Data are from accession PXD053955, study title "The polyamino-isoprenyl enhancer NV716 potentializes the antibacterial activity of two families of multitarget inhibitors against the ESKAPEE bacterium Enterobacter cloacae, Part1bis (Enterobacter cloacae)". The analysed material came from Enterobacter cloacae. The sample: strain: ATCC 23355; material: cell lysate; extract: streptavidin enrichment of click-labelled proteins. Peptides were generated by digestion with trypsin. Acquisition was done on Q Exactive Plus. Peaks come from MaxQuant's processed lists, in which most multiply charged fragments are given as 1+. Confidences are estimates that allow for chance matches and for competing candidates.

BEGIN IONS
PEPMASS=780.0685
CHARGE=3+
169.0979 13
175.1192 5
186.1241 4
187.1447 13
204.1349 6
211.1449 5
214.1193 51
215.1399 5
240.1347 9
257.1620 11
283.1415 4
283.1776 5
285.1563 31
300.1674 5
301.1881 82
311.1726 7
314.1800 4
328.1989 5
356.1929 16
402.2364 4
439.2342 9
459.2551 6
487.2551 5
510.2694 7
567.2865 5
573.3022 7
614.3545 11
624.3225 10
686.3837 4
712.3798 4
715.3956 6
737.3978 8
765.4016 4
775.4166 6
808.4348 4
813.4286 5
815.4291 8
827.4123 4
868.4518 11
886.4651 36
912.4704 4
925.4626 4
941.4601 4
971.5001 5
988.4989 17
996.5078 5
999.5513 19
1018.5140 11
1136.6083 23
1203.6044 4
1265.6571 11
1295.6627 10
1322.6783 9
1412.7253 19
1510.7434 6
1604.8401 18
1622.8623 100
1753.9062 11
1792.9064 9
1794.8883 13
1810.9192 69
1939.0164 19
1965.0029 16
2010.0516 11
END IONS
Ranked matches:
  AAAAAK(fo)GM(ox)PLFEHIAELNGTPGK (0.90)
Mods: formylation on K6 and oxidation on M8 | Chemical formula: C103H164N28O32S | Theoretical neutral mass: 2337.1787 Da | Error: +2.1 ppm | Explained intensity: 62% | Cleavages seen: 16 of 22 | Protein match: Enolase (eno, A0AB37VLA4) | Protein positions: 121-143 | Protein's organism: Enterobacter cloacae | Observed mass: 2337.184 Da | Order not shown by the fragments: K6-M8, P9-L10, G22-K23
Marked peaks: 1622.86 y15, 301.19 y3, 214.12 b3, 886.47 y9, 285.16 b4, 1136.61 y11, 1412.73 y13, 999.55 y10, 1604.84 y15-H2O, 1965.00 y18-H2O, 356.19 b5, 1265.66 y12, 868.45 y9-H2O, 257.16 a4, 1018.51 y19-H2O++, 624.32 y12-H2O++, 815.43 y8, 737.40 PLFEHI internal, 573.30 y6, 204.13 y2, 459.26 y5, 328.20 a5, 283.18 y3-H2O, 487.26 PLFE internal, 211.14 PL internal, 686.38 y7, 402.24 y4, 186.12 a3